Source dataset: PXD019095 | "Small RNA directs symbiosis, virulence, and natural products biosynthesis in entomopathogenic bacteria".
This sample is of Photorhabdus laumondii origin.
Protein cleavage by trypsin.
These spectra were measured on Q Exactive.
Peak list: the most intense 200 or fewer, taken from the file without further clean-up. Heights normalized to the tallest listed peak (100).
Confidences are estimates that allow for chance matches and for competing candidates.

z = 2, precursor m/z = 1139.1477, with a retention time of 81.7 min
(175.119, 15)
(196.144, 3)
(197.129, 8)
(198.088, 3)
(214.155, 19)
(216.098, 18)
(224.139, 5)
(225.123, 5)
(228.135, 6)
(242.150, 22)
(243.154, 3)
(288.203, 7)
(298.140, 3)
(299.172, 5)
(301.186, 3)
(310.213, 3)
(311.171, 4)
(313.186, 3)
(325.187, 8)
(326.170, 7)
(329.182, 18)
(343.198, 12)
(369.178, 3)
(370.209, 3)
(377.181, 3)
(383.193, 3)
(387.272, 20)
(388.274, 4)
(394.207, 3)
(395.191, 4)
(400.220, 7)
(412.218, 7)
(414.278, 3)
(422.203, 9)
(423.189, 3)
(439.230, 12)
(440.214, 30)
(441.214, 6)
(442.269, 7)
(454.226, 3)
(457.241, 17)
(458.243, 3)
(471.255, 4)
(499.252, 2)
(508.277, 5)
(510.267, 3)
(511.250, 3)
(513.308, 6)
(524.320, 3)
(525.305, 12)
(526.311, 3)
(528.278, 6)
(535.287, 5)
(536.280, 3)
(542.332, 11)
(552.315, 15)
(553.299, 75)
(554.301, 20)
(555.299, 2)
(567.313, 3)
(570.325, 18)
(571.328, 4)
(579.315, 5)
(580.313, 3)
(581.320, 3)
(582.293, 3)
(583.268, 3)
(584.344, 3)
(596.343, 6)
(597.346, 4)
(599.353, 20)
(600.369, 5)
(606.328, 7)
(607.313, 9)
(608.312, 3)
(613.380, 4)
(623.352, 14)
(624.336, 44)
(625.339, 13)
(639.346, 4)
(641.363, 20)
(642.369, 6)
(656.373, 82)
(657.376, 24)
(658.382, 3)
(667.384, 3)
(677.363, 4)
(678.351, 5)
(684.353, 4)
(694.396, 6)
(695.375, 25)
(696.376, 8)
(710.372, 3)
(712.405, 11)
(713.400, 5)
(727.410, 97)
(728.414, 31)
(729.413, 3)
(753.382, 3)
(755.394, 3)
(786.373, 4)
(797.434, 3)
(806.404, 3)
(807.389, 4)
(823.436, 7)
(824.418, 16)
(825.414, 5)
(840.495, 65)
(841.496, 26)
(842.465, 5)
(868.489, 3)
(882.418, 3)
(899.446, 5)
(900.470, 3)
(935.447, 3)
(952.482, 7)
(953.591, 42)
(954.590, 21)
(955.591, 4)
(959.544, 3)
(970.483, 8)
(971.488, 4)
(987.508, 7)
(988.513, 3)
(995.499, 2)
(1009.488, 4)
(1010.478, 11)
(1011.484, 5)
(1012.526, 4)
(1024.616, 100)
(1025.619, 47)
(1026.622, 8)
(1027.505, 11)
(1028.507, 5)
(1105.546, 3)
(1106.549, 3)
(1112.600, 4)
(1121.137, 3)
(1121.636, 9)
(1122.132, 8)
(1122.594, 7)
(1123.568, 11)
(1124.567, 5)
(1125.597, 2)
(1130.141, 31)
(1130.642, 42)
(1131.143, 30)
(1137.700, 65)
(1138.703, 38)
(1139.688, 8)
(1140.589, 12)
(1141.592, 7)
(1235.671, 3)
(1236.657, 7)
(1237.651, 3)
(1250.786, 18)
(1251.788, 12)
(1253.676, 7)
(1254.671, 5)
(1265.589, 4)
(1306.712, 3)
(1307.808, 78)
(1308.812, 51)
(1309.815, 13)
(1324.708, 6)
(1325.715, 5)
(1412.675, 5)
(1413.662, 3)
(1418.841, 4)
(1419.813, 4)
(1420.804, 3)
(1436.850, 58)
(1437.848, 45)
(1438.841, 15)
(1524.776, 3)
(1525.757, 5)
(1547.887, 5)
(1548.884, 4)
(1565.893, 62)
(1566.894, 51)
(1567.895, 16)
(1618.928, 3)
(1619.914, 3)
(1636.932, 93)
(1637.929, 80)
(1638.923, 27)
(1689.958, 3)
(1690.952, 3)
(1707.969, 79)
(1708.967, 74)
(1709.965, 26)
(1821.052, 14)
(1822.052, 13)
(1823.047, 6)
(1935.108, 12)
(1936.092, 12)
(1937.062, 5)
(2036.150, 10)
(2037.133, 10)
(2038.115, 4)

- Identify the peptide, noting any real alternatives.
  * QLTNLAAEEGLIALIAGPDVLR: 0.99

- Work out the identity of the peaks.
  1024.616 y10
727.410 y7
1636.932 y16
656.373 y6
1637.929 y16 13C
1707.969 y17
1307.808 y13
553.299 b5-NH3
1708.967 y17 13C
840.495 y8
1565.893 y15
1436.850 y14
1308.812 y13 13C
1566.894 y15 13C
1025.619 y10 13C
1437.848 y14 13C
624.336 b6-NH3
1130.642 precursor-H2O(2+) 13C
728.414 y7 13C
1130.141 precursor-H2O(2+)
1131.143 precursor-H2O(2+) 13C2
440.214 b4-NH3
1638.923 y16 13C2
841.496 y8 13C
1709.965 y17 13C2
695.375 b7-NH3
657.376 y6 13C
242.150 b2
599.353 y5
641.363 b6
387.272 y3
554.301 b5-NH3 13C
214.155 a2
570.325 b5
216.098 int(TN)
329.182 int(LTN)
1250.786 y12
457.241 b4
824.418 b8-NH3
1567.895 y15 13C2
175.119 y1
552.315 b5-H2O
1438.841 y14 13C2
1821.052 y18
623.352 b6-H2O
1822.052 y18 13C
1309.815 y13 13C2
625.339 b6-NH3 13C
1936.092 y19 13C
439.230 b4-H2O
1251.788 y12 13C
1935.108 y19
343.198 b3
1027.505 b10
1010.478 b10-NH3
712.405 b7
1123.568 b11-NH3
542.332 a5
2037.133 y20 13C
2036.150 y20
970.483 b9
696.376 b7-NH3 13C
1026.622 y10 13C2
325.187 b3-H2O
326.170 b3-NH3
1253.676 b12
288.203 y2
400.220 int(TNLA)
1236.657 b12-NH3
442.269 int(LTNL)
823.436 b8-H2O
952.482 b9-H2O
694.396 b7-H2O
1823.047 y18 13C2
1324.708 b13
228.135 int(NL)
642.369 b6 13C
441.214 b4-NH3 13C
1547.887 y15-H2O
713.400 b7 13C
1028.507 b10 13C
1254.671 b12 13C
1124.567 b11-NH3 13C
224.139 b2-H2O
1011.484 b10-NH3 13C
225.123 b2-NH3
299.172 int(NLA)
825.414 b8-NH3 13C
1325.715 b13 13C
2038.115 y20 13C2
1548.884 y15-H2O 13C
1009.488 b10-H2O
1418.841 y14-H2O
311.171 int(LTN-H2O)
571.328 b5 13C
971.488 b9 13C
639.346 y6-NH3
388.274 y3 13C
198.088 int(TN-H2O)
1689.958 y17-H2O
1690.952 y17-H2O 13C
1235.671 b12-H2O
1618.928 y16-H2O
729.413 y7 13C2
458.243 b4 13C
1619.914 y16-H2O 13C
1237.651 b12-NH3 13C
1306.712 b13-H2O
243.154 b2 13C
369.178 int(GPDV)
658.382 y6 13C2
959.544 y19-NH3(2+)
370.209 int(NLAA)
555.299 b5-NH3 13C2

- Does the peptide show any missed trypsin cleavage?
  Missed cleavages: none.

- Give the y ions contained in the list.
  y1, y2, y3, y5, y6, y7, y8, y10, y12, y13, y14, y15, y16, y17, y18, y19 and y20.